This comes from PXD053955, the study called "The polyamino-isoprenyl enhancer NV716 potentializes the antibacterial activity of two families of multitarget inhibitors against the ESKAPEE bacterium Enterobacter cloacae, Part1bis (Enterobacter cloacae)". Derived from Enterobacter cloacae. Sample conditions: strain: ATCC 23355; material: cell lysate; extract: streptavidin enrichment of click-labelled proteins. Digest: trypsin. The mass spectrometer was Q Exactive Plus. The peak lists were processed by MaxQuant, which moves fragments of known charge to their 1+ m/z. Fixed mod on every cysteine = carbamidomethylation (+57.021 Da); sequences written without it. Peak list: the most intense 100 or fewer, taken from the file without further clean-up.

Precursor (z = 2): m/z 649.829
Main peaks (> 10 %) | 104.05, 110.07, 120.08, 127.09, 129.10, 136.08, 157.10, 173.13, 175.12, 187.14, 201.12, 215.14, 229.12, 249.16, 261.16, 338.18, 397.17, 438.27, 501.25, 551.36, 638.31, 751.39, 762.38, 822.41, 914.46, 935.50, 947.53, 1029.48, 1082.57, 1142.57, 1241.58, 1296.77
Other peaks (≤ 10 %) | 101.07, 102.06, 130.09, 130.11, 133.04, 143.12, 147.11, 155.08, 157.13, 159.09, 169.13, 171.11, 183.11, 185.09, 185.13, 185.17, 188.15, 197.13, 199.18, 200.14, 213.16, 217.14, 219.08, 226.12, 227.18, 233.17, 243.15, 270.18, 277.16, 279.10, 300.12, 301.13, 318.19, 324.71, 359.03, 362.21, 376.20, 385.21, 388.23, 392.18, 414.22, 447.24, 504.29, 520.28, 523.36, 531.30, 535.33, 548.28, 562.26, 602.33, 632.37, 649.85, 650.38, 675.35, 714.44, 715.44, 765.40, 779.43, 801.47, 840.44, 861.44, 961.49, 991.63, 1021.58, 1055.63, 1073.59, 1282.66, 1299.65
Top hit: GVLDYLHYYR (prob. 0.99)
Formula: C62H87N15O16 | Monoisotopic mass: 1297.6455 Da | Explained intensity: 54% | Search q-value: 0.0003 | Measured neutral mass: 1297.643 Da | Residues the ladder does not order: G1-V2
Matched peaks: 110.07 is immonium H, 129.10 is a2, 130.11 is a2 M+1, 136.08 is immonium Y, 157.10 is b2, 175.12 is y1, 185.17 is VL-CO internal, 201.12 is LD-CO internal, 213.16 is VL internal, 229.12 is LD internal, 249.16 is YL-CO internal, 270.18 is b3, 277.16 is YL internal, 279.10 is DY internal, 301.13 is HY internal, 338.18 is y2, 376.20 is y5++, 385.21 is b4, 392.18 is LDY internal, 414.22 is YLH internal, 501.25 is y3, 520.28 is a5, 548.28 is b5, 638.31 is y4, 751.39 is y5, 914.46 is y6, 961.49 is b8, 1029.48 is y7, 1142.57 is y8